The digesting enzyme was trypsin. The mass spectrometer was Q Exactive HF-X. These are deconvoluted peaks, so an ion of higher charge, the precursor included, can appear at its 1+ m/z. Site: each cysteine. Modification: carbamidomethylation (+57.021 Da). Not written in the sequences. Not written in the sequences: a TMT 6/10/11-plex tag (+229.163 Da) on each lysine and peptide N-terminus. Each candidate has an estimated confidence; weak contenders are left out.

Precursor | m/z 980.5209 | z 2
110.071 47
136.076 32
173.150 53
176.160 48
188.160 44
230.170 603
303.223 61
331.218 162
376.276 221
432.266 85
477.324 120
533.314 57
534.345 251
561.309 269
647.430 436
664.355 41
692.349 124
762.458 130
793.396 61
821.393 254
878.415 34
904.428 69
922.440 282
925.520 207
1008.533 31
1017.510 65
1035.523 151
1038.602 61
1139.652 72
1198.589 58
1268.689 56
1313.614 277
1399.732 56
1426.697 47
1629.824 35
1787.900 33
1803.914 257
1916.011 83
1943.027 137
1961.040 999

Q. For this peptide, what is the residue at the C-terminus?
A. Lysine, i.e. K.

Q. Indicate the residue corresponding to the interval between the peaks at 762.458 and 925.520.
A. The peaks are 163.062 apart, matching tyrosine (Y) with residue mass 163.063.

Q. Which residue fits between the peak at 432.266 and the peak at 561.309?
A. With a residue mass of 129.043, glutamate (E) matches the gap of 129.043.

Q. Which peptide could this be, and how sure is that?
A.
* TTEMETIYDLGTK 0.99

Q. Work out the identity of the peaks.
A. immonium Y at 136.076; cleaved tag at 230.170; a1 at 303.223; b1 at 331.218; y1 at 376.276; b2 at 432.266; y2 at 477.324; a3 at 533.314; y3 at 534.345; b3 at 561.309; y4 at 647.430; a4 at 664.355; b4 at 692.349; y5 at 762.458; a5 at 793.396; b5 at 821.393; b6-H2O at 904.428; b6 at 922.440; y6 at 925.520; b7-H2O at 1017.510; b7 at 1035.523; y7 at 1038.602; y8 at 1139.652; b8 at 1198.589; y9 at 1268.689; b9 at 1313.614; y10 at 1399.732; b10 at 1426.697; y12 at 1629.824

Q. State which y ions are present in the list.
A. y1, y2, y3, y4, y5, y6, y7, y8, y9, y10 and y12.

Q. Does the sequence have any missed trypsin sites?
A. None were missed.

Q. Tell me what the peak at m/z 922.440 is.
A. m/z 922.440: b6, the first 6 residues (TTEMET), charge 1+.

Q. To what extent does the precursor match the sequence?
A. The theoretical m/z is 980.5211, which gives an error of -0.2 ppm.